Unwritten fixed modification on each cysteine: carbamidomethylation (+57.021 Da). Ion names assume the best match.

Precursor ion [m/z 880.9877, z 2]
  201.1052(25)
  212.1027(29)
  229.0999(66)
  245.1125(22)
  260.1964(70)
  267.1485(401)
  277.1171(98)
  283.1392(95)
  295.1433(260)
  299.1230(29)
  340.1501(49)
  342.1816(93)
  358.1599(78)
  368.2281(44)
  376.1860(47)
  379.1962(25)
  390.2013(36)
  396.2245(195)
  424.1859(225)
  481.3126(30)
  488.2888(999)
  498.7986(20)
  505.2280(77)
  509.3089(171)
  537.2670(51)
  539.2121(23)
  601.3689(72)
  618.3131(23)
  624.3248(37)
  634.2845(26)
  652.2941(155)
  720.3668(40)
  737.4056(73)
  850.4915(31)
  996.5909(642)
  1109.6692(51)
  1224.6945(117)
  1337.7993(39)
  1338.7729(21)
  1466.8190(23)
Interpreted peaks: {"201.1052": "internal-PM-CO", "212.1027": "internal-PN", "229.0999": "internal-PM", "260.1964": "y(2)", "267.1485": "a(2)", "277.1171": "internal-FE", "283.1392": "internal-PNA", "295.1433": "b(2)", "340.1501": "internal-ELD-H2O", "342.1816": "internal-IPM", "358.1599": "internal-ELD", "390.2013": "internal-FEL", "396.2245": "internal-IPNA", "424.1859": "b(3)", "488.2888": "y(4)", "498.7986": "y(9)(2+)", "505.2280": "internal-FELD", "509.3089": "internal-PNALI", "537.2670": "b(4)", "601.3689": "y(5)", "634.2845": "b(5)-H2O", "652.2941": "b(5)", "996.5909": "y(9)", "1109.6692": "y(10)", "1224.6945": "y(11)", "1337.7993": "y(12)", "1466.8190": "y(13)"}
Putative peptide: FFELDIPNALIPMIK (high, 99%)
Mods: none | Elemental formula: C85H133N17O21S | Theoretical neutral mass: 1759.9583 Da | Explained intensity: 90% | Cleavages seen: 8 of 14 | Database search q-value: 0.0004

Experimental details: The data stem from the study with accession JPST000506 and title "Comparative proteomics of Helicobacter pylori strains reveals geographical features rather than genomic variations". The sample: organism: Helicobacter pylori. The protease here was trypsin.